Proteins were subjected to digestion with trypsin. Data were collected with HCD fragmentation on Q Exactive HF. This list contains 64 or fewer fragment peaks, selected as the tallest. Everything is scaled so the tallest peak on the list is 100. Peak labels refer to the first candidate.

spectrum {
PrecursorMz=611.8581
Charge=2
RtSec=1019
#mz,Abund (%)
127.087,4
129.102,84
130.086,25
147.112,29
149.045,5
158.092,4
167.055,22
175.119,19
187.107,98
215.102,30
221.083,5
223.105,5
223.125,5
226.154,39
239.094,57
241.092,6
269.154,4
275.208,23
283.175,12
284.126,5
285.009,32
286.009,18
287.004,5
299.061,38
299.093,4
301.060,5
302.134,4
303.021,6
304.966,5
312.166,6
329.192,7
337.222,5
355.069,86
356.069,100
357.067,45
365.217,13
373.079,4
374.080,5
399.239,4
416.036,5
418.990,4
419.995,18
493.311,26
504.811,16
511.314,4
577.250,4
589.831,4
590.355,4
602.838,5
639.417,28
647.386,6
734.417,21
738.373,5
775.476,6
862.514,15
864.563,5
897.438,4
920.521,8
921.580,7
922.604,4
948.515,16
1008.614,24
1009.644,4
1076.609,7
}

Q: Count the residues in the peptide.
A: It contains 12 residues.

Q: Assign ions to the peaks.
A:
129.102 → y1-H2O+
130.086 → y1-NH3+
147.112 → y1+
187.107 → a2+
215.102 → b2+
275.208 → y2+
283.175 → int GPK
284.126 → b3-H2O+
302.134 → b3+
365.217 → int PGPL
493.311 → int PGPLK
504.811 → y10++
639.417 → y6+
738.373 → b8+
864.563 → y8+
920.521 → a10+
921.580 → y9+
948.515 → b10+
1008.614 → y10+
1076.609 → b11+

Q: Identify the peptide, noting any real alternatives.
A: {"DVSGPKPGPLKK": "confident, 99%"}